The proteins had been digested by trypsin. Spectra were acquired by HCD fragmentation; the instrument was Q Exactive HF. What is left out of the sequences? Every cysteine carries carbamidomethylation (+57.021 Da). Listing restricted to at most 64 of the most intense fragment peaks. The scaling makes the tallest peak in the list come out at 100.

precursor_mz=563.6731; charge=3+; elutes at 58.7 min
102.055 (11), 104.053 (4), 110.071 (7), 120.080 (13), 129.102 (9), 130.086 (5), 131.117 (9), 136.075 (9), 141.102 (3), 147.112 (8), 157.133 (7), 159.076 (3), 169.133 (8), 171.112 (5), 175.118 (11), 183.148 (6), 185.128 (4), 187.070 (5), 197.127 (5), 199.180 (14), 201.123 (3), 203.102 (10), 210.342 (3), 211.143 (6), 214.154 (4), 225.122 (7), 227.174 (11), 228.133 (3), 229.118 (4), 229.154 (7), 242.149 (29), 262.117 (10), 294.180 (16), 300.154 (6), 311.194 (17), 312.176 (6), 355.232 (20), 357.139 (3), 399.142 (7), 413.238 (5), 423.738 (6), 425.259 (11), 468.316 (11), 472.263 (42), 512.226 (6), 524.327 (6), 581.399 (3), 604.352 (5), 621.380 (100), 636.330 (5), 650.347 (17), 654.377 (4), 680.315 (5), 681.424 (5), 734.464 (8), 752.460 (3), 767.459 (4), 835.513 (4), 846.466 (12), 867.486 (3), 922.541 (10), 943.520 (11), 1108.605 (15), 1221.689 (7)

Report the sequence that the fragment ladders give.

The precursor at m/z 563.6731 with charge 3+ has a neutral mass of 1687.997 Da.

Reading from the C-terminal end, the y series starts at water plus a proton (19.018):
y1 175.118: +156.100 = R
y2 312.176: +137.058 = H
y3 425.259: +113.083 = L/I
y4 524.327: +99.068 = V
y5 621.380: +97.053 = P
y6 734.464: +113.084 = L/I
y7 835.513: +101.049 = T
y8 922.541: +87.028 = S
y(n) 1108.605: +186.064 = a gap (could be W, or A + D, or E + G, in either order)
y(n) 1221.689: +113.084 = L/I
Step from the last y ion to MH+: 467.32 = unidentified residues

b ladder, starting at 1.007 for a proton, read from the N-terminus:
b2 242.149: +241.142 = a gap (could be L/I + Q, in either order)
b3 355.232: +113.083 = L/I
b4 468.316: +113.084 = L/I
b5 581.399: +113.083 = L/I
b(n) 767.459: +186.060 = a gap (could be W, or A + D, or E + G, in either order)

So far the sequence reads <gap 241.142>LLL<gap 186.060>STLPVLHR, with masses in place of the unread parts. L = Leu or Ile.

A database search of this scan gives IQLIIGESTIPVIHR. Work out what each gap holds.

The gap of 241.142 is IQ, calculated 241.143.
The gap of 186.060 is GE, calculated 186.064.
Total: 1687.998 Da calculated, 1687.997 Da from the precursor.

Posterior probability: 99%
Annotated peaks: 175.118 is y1+ | 312.176 is y2+ | 425.259 is y3+ | 524.327 is y4+ | 621.380 is y5+ | 311.194 is y5++ | 734.464 is y6+ | 835.513 is y7+ | 922.541 is y8+ | 1108.605 is y10+ | 1221.689 is y11+ | 242.149 is b2+ | 355.232 is b3+ | 468.316 is b4+ | 581.399 is b5+ | 767.459 is b7+ | 604.352 is y5-NH3+ | 225.122 is b2-NH3+ | 214.154 is a2+ | 159.076 is int. GE-CO | 169.133 is int. PV-CO | 171.112 is int. IG | 183.148 is int. IP-CO | 187.070 is int. GE | 197.127 is int. PV | 199.180 is int. LI-CO | 211.143 is int. IP | 227.174 is int. LI | 300.154 is int. IGE | 413.238 is int. IIGE | 102.055 is imm(E) | 110.071 is imm(H)